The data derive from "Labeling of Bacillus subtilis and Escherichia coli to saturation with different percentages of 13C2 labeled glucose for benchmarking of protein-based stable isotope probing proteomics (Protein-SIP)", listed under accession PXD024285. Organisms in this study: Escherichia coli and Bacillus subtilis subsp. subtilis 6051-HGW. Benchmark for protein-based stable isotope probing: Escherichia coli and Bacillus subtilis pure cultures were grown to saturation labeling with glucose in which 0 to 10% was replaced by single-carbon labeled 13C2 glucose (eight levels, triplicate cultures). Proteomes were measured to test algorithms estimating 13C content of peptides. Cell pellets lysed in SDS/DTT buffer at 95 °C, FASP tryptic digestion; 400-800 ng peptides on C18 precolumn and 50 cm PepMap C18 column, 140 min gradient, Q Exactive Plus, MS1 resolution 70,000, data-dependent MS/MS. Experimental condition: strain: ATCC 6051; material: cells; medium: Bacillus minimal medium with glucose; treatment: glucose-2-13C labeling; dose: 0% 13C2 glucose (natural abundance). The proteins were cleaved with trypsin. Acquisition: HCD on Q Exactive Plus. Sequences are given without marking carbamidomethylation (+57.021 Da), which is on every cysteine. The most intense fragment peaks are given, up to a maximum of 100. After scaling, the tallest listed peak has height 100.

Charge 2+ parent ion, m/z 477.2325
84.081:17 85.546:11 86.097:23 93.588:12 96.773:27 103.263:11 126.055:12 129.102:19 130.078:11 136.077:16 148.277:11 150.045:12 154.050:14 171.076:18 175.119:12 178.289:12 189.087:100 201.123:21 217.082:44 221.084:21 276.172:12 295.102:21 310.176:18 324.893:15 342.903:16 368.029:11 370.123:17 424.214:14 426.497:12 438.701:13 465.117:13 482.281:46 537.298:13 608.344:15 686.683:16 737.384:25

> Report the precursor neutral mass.
It comes to 952.450 Da, via (m/z − 1.00728) × 2.

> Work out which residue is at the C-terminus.
Lysine, K.

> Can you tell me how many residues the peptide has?
8 residues in total.

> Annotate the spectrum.
189.087 [a2], 217.082 [b2], 737.384 [y6], 86.097 [imm L/I], 129.102 [y1-H2O], 310.176 [y2], 84.081 [imm K-NH3], 136.077 [imm Y], 608.344 [y5], 424.214 [y3], 537.298 [y4]

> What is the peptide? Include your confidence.
#1 SEEALNYK 99%

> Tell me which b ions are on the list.
b2.

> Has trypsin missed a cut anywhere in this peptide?
Missed sites: 0.